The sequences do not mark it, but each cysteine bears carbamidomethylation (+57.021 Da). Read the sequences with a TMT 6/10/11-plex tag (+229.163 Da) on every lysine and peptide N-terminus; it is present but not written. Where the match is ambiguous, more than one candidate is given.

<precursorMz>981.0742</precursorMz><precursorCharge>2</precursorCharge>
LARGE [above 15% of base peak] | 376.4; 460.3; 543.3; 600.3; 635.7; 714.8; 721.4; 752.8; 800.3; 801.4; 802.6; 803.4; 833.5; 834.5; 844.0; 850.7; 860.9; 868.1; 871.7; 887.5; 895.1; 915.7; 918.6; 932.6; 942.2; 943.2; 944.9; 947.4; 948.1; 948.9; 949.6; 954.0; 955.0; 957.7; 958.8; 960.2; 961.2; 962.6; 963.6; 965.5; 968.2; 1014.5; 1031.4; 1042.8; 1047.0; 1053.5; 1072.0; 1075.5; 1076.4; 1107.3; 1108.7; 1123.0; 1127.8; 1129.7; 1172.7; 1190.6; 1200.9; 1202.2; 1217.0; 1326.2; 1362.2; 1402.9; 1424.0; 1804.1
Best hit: TEVWGLVLLSEEK - near certain, 99%
Modifications: only the fixed ones
Calculated monoisotopic mass: 1960.1287 Da
Share of listed intensity explained: 15%
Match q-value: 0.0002
Source protein: WD repeat-containing protein 3 (WDR3, Q9UNX4)
Location: 192-204
Assigned peaks: 915.7 (b6) | 1127.8 (b8) | 1217.0 (y9) | 721.4 (y4) | 834.5 (y5) | 1402.9 (y10) | 460.3 (b2) | 376.4 (y1) | 1047.0 (y7)

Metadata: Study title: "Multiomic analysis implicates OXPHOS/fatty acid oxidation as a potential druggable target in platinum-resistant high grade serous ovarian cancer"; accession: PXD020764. Organism(s): Homo sapiens. Cell lysates digested, acetyl-lysine peptides enriched with an antibody, TMT-10plex labelled with a pooled bridge channel, analysed by LC-MS/MS on an Orbitrap Fusion. Conditions of this sample: material: cells; health: high grade serous ovarian cancer; extract: acetyl-lysine peptide enrichment (acetylome); multiplexed conditions: cell line pairs (platinum-sensitive and resistant), carboplatin 8 h, 24 h or vehicle, plus bridge channel. Proteins were subjected to digestion with trypsin. Which instrument and fragmentation? Orbitrap Fusion and CID. Fragment m/z values are accurate only to about 0.5.